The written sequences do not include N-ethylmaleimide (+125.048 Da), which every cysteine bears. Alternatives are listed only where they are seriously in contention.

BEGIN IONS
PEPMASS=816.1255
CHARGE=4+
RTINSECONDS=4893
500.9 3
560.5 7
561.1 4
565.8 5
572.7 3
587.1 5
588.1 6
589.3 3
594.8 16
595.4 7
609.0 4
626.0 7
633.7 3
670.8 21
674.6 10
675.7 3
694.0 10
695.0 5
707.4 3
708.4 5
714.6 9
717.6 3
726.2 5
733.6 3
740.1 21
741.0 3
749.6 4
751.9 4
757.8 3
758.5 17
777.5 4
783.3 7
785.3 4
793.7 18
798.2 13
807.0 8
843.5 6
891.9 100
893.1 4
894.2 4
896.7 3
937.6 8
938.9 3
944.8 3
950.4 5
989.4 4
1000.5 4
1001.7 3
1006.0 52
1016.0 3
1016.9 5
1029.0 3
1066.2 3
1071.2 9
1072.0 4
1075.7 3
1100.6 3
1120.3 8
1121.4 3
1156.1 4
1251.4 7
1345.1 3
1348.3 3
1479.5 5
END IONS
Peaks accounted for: [(783.3, "y7"), (694.0, "y14++"), (793.7, "y16++ +AQ"), (843.5, "y17++ +V"), (891.9, "y18++ +P"), (1006.0, "y19++ +C"), (1071.2, "y20++ +M"), (714.6, "y20+++"), (989.4, "b8"), (1120.3, "b9 +M"), (1251.4, "b10 +M"), (1479.5, "b11 +C"), (740.1, "b11++"), (937.6, "b15++"), (1156.1, "b20++"), (1345.1, "b24++"), (758.5, "y15++ or y21+++"), (1121.4, "b9 iso1")]
Peptide candidates:
* MIYSHEVEMMCPVAQGANHGPAPIPEEAK, probability 0.90
Modifications: only the fixed ones
Precursor mass error: -1.0 ppm
Bonds covered: 10 of 28
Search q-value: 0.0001
Measured neutral mass: 3260.473 Da

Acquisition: Proteins were cut into peptides with trypsin. Spectra were acquired by CID fragmentation; the instrument was Orbitrap Fusion Lumos. Low-resolution MS/MS; allow 0.5 m/z on fragment masses.